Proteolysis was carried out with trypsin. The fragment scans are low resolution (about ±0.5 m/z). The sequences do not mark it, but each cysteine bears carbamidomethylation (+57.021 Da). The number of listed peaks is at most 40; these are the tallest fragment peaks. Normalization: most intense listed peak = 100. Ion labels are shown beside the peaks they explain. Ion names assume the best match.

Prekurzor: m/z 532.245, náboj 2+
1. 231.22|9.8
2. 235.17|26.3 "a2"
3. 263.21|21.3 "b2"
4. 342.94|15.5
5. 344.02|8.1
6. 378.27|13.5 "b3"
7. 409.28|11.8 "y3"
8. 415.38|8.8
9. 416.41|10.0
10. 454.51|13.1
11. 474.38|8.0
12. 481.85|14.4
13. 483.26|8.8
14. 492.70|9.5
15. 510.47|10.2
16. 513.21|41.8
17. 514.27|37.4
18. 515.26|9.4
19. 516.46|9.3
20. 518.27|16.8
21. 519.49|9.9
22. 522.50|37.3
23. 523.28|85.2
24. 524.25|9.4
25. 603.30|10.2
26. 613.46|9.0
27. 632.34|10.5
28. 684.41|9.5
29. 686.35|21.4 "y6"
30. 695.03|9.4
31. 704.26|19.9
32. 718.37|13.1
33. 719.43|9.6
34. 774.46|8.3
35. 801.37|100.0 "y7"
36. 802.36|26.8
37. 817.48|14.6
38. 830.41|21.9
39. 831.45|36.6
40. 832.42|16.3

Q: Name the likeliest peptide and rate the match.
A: YVDYGGFSR
Posterior probability: 0.99